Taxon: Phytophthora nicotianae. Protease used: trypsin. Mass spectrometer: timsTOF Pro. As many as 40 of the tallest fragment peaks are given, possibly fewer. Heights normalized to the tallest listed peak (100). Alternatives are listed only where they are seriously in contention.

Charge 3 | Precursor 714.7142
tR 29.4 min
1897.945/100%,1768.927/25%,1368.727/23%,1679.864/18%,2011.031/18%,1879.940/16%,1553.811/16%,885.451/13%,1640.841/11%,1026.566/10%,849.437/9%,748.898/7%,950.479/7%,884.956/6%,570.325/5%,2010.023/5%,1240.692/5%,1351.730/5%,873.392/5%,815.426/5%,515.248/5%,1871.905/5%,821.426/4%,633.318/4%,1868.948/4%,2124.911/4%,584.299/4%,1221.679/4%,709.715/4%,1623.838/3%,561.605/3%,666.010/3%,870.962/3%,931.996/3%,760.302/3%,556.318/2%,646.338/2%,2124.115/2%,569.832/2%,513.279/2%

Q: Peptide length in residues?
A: It has 21 residues.

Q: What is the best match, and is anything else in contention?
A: HAPIHTSAPLLTEQGSGAEIL (prob. 0.99)

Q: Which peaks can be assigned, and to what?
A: 513.279 (b10++), 646.338 (y7), 748.898 (b14++), 815.426 (b8), 849.437 (b17++), 884.956 (b18++), 1221.679 (b12-H2O), 1368.727 (b13), 1553.811 (b15), 1640.841 (b16), 1679.864 (b17-H2O), 1879.940 (b19-H2O), 1897.945 (b19), 2011.031 (b20)

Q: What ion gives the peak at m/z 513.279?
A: What appears at m/z 513.279 is b10++, namely the first 10 residues (HAPIHTSAPL), charge 2+.

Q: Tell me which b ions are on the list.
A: b8, b10, b13, b14, b15, b16, b17, b18, b19 and b20.

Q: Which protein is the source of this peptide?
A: ATP synthase subunit beta (AM587_10013144, W2GK80), residues 131 to 151.